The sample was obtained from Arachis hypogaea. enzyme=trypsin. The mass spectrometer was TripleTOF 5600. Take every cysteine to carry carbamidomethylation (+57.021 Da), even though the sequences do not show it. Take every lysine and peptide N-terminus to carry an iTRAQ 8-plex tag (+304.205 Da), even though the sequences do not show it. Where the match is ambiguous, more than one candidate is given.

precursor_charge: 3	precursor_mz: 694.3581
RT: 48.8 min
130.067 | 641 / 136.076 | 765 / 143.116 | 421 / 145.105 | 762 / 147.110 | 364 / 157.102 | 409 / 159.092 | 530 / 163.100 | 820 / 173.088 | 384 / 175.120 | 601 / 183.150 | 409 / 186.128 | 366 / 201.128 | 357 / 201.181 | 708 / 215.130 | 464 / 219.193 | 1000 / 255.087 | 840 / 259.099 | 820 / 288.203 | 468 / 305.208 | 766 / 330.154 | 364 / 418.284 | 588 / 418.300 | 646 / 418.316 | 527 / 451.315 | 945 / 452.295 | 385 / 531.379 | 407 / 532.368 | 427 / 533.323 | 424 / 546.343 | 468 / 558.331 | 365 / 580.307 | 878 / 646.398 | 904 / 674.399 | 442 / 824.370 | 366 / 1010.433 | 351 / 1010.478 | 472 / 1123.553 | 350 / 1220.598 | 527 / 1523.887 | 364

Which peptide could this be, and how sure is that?
LLDNTPLWEDYELR
Posterior probability: 0.99
Other possibilities: -

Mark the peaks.
646.40: b3, 580.31: y4, 136.08: Imm-Y, 418.30: b1, 175.12: y1, 159.09: Imm-W, 1220.60: y9, 1010.48: y7, 288.20: y2, 531.38: b2, 824.37: y6, 1123.55: y8